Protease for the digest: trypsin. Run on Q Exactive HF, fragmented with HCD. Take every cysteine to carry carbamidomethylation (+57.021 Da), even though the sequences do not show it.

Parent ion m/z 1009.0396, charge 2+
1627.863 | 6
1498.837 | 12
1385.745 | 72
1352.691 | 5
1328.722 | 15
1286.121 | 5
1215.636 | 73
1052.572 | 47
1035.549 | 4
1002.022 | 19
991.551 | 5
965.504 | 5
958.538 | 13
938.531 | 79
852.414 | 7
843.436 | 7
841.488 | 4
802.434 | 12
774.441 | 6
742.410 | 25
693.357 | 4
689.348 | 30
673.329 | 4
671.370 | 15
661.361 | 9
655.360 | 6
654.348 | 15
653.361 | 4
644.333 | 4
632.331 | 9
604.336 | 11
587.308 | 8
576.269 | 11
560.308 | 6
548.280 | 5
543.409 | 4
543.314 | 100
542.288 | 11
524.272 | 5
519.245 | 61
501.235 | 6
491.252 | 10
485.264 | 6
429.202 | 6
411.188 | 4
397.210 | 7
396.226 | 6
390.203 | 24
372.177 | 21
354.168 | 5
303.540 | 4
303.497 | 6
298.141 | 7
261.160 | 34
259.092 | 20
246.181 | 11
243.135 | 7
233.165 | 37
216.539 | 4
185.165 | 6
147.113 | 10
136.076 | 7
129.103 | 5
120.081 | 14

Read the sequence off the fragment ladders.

Precursor record: m/z 1009.0396 | charge 2+ | neutral mass 2016.065 Da.

y ions: C-terminus first, starting mass water plus a proton (19.018):
y1 147.113: +128.095 = K
y2 246.181: +99.068 = V
y? 543.314: +297.133 = a gap, left open
y? 671.370: +128.056 = Q
y? 742.410: +71.040 = A
y? 938.531: +196.121 = tentatively P + V, order unknown
y? 1052.572: +114.041 = N
y? 1215.636: +163.064 = Y
y? 1328.722: +113.086 = L/I
y? 1385.745: +57.023 = G
y? 1498.837: +113.092 = L/I
y? 1627.863: +129.026 = E
Between the last y ion and the whole peptide (MH+): 389.21 = a gap, left open

For the b series, read from the N-terminus and start from a proton (1.007):
b2 261.160: +260.153 = tentatively F + L/I, order unknown
b3 390.203: +129.043 = E
b4 519.245: +129.042 = E
b5 632.331: +113.086 = L/I
b6 689.348: +57.017 = G
b7 802.434: +113.086 = L/I
b8 965.504: +163.070 = Y

Combined: [260.153 Da]EELGLYN[196.121 Da]AQ[297.133 Da]VK. These steps give only the mass of each gap. I and L are not distinguished.

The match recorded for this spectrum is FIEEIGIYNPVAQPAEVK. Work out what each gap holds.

- FI: calculated 260.152, observed 260.153
- PV: calculated 196.121, observed 196.121
- PAE: calculated 297.132, observed 297.133
The peptide's calculated mass is 2016.057 Da.

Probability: 99%
What each peak is: 543.314 y5, 938.531 y9, 1215.636 y11, 1385.745 y13, 519.245 b4, 1052.572 y10, 233.165 a2, 261.160 b2, 689.348 b6, 742.410 y7, 390.203 b3, 372.177 int IEE, 259.092 int EE, 1328.722 y12, 654.348 y6-NH3, 671.370 y6, 120.081 immonium F, 1498.837 y14, 802.434 b7, 246.181 y2, 604.336 a5, 147.113 y1, 491.252 a4, 661.361 a6, 632.331 b5, 243.135 int IE, 397.210 int PAEV, 136.076 immonium Y, 298.141 int PAE, 501.235 b4-H2O, 774.441 a7, 396.226 int PVAQ, 1627.863 y15, 485.264 int IEEI, 965.504 b8, 354.168 int IEE-H2O, 129.103 y1-H2O, 653.361 y6-H2O, 1035.549 y10-NH3